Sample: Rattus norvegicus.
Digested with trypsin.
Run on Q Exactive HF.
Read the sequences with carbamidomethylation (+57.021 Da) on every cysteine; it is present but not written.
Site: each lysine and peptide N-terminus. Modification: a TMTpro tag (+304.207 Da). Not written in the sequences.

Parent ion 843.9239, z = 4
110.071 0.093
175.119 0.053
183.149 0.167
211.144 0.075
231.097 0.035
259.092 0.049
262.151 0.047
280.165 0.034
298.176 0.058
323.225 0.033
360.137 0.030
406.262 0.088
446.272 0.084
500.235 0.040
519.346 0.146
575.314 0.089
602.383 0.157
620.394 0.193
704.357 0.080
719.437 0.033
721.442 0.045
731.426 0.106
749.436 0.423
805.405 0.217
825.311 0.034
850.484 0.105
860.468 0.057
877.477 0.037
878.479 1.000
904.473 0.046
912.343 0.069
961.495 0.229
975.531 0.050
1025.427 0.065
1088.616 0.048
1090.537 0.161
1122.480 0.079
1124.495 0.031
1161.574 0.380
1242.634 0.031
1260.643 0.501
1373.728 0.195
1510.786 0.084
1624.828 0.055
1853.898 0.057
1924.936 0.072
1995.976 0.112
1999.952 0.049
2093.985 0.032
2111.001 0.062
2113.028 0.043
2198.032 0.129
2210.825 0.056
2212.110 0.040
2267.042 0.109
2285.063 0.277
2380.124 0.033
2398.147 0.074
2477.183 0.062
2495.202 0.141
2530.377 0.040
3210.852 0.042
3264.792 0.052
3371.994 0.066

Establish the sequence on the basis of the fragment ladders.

A precursor at m/z 843.9239 with charge 4+ means a neutral mass of 3371.666 Da.

From a start of water plus a proton (19.018), the y ions read from the C-terminal end:
y1 175.119: +156.101 = R
y2 262.151: +87.032 = S
y4 446.272: +184.121 = tentatively A + L/I, order unknown
y5 575.314: +129.042 = E
y6 704.357: +129.043 = E
y7 805.405: +101.048 = T
y8 904.473: +99.068 = V
y9 961.495: +57.022 = G
y10 1090.537: +129.042 = E
y11 1161.574: +71.037 = A
y12 1260.643: +99.069 = V
y13 1373.728: +113.085 = L/I
y14 1510.786: +137.058 = H
y15 1624.828: +114.042 = N
y17 1853.898: +229.070 = tentatively D + N, order unknown
y18 1924.936: +71.038 = A
y19 1995.976: +71.040 = A
y20 2111.001: +115.025 = D
y21 2198.032: +87.031 = S
y22 2285.063: +87.031 = S
y23 2398.147: +113.084 = L/I
y24 2495.202: +97.055 = P
Whole peptide (MH+) minus the last y ion: 877.47 = an unassigned stretch

Start at 1.007 (a proton) and follow the b series from the N-terminus:
b1 406.262: +405.255 = T with the terminal +304.21
b2 519.346: +113.084 = L/I
b3 620.394: +101.048 = T
b4 749.436: +129.042 = E
b5 878.479: +129.043 = E
b6 975.531: +97.052 = P
b7 1088.616: +113.085 = L/I
b(n) 1999.952: +911.336 = an unassigned stretch
b(n) 2113.028: +113.076 = L/I
b(n) 2212.110: +99.082 = V

These steps get as far as TLTEEPLSSDAA[gap 229.070]NHLVAEGVTEE[gap 184.121]SR, leaving the gaps open. L = Leu or Ile.

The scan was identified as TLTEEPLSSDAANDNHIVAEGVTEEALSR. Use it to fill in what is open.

229.070 = ND (calculated 229.070)
184.121 = AL (calculated 184.121)
Peptide mass: 3371.665 Da (calculated).

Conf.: very high, 99%
Annotated peaks: 110.071: imm H | 175.119: y1 | 183.149: internal-PL-CO | 211.144: internal-PL | 231.097: internal-TE | 259.092: internal-EE | 262.151: y2 | 280.165: internal-PLS-H2O | 298.176: internal-PLS | 360.137: internal-TEE | 406.262: b1 | 446.272: y4 | 500.235: internal-PLSSD | 519.346: b2 | 575.314: y5 | 602.383: b3-H2O | 620.394: b3 | 704.357: y6 | 721.442: a4 | 731.426: b4-H2O | 749.436: b4 | 805.405: y7 | 850.484: a5 | 860.468: b5-H2O | 878.479: b5 | 904.473: y8 | 961.495: y9 | 975.531: b6 | 1088.616: b7 | 1090.537: y10 | 1161.574: y11 | 1242.634: y12-H2O | 1260.643: y12 | 1373.728: y13 | 1510.786: y14 | 1624.828: y15 | 1853.898: y17 | 1924.936: y18 | 1995.976: y19 | 1999.952: b16 | 2093.985: y20-NH3 | 2111.001: y20 | 2113.028: b17 | 2198.032: y21 | 2212.110: b18 | 2267.042: y22-H2O | 2285.063: y22 | 2380.124: y23-H2O | 2398.147: y23 | 2477.183: y24-H2O | 2495.202: y24